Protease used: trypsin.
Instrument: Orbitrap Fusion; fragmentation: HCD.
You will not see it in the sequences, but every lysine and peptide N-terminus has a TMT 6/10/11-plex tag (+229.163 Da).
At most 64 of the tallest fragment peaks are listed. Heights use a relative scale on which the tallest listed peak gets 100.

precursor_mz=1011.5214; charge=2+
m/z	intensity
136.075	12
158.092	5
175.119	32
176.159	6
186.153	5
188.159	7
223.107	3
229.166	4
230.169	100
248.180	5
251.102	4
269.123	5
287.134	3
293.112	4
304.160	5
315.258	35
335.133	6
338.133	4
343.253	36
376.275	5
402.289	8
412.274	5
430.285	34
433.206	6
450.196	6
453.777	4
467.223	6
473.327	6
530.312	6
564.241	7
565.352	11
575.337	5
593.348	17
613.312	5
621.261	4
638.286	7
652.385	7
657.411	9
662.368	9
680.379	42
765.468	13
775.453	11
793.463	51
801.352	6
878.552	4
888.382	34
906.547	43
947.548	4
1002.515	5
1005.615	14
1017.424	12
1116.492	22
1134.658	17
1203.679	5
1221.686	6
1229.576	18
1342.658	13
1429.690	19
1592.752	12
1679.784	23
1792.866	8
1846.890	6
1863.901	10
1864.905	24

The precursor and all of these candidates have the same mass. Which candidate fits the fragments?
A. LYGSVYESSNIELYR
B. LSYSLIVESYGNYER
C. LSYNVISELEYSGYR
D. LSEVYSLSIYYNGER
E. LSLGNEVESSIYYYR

Candidate B. For the b and y ions, the match counts are 3 for A, 22 for B, 7 for C, 9 for D and 5 for E.

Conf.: 99%
Interpreted peaks: imm(Y) at 136.075, y1-NH3 at 158.092, y1 at 175.119, SY-CO internal at 223.107, cleaved tag at 230.169, SY internal at 251.102, y2-NH3 at 287.134, YE internal at 293.112, y2 at 304.160, a1 at 315.258, YGN internal at 335.133, SYS internal at 338.133, b1 at 343.253, a2 at 402.289, b2-H2O at 412.274, b2 at 430.285, y3-NH3 at 450.196, y3 at 467.223, y4-NH3 at 564.241, a3 at 565.352, b3-H2O at 575.337, b3 at 593.348, y5-NH3 at 621.261, y5 at 638.286, a4 at 652.385, b4-H2O at 662.368, b4 at 680.379, a5 at 765.468, b5-H2O at 775.453, b5 at 793.463, y6 at 801.352, a6 at 878.552, y7 at 888.382, b6 at 906.547, prec-H2O^2 at 1002.515, b7 at 1005.615, y8 at 1017.424, y9 at 1116.492, b8 at 1134.658, b9-H2O at 1203.679, b9 at 1221.686, y10 at 1229.576, y11 at 1342.658, y12 at 1429.690, y13 at 1592.752, y14 at 1679.784